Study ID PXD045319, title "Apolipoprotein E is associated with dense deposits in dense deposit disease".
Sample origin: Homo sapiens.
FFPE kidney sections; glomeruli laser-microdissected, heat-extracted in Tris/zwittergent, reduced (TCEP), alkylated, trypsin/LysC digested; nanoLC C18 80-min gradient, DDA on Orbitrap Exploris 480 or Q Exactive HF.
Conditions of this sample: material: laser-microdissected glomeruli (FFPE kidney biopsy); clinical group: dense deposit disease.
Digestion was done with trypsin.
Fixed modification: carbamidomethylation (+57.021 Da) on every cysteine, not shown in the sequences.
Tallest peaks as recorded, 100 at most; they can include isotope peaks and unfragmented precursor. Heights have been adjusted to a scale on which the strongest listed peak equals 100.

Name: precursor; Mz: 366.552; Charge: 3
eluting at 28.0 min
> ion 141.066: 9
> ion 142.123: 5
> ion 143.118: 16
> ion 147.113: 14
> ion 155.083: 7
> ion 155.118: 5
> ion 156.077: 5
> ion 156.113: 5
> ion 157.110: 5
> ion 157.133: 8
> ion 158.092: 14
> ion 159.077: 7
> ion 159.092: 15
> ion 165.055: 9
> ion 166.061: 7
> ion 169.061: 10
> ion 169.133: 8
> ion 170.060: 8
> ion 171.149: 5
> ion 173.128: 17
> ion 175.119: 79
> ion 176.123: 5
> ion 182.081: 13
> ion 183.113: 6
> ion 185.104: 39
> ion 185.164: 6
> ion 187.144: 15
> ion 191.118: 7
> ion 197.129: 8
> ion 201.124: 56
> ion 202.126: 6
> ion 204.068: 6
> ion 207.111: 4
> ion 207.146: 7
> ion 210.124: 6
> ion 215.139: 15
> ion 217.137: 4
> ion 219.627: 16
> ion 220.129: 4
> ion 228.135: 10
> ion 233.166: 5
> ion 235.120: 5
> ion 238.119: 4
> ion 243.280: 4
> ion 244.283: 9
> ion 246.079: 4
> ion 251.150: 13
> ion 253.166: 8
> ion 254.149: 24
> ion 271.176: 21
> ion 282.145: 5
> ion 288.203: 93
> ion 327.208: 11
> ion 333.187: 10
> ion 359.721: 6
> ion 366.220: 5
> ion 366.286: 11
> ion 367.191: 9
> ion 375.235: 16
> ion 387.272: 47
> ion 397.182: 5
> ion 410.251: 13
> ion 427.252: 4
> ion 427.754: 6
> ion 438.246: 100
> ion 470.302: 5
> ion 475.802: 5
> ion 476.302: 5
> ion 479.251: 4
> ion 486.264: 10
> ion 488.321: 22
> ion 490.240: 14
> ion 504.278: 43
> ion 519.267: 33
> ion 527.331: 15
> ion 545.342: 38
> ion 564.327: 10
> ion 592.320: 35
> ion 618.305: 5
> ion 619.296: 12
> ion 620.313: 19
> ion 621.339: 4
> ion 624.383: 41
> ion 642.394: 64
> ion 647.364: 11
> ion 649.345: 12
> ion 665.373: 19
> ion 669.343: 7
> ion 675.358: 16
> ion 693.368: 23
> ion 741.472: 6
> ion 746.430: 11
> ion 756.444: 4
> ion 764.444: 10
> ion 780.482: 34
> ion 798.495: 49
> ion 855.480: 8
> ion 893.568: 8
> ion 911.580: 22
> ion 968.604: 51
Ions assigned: 175.12 y(1) +R, 288.20 y(2) +L, 387.27 y(3) +V, 488.32 y(4) +T, 545.34 y(5) +G, 642.39 y(6) +P, 798.50 y(7) +R, 911.58 y(8) +I, 968.60 y(9) +G, 157.11 y(1)-H2O, 158.09 y(1)-NH3, 271.18 y(2)-NH3, 527.33 y(5)-H2O, 624.38 y(6)-H2O, 780.48 y(7)-H2O, 893.57 y(8)-H2O, 475.80 y(9)-H2O++, 169.06 b(2)-H2O, 282.15 b(3)-H2O, 438.25 b(4)-H2O, 219.63 b(4)-H2O++, 592.32 b(6)-H2O, 693.37 b(7)-H2O, 159.08 a(2), 155.08 internal-PG, 173.13 internal-TV-CO, 183.11 internal-TV-H2O, 201.12 internal-TV, 176.12 y(1) M+1, 202.13 internal-TV M+1, 220.13 b(4)-H2O++ M+1, 476.30 y(9)-H2O++ M+1
Match: EGIRPGTVLR
Probability: 99%
Other candidates: none
Theoretical neutral mass: 1096.6353 Da; Bonds covered: 9 of 9; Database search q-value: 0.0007; Organism: Homo sapiens; Measured neutral mass: 1096.634 Da; Stretches of unproven order: none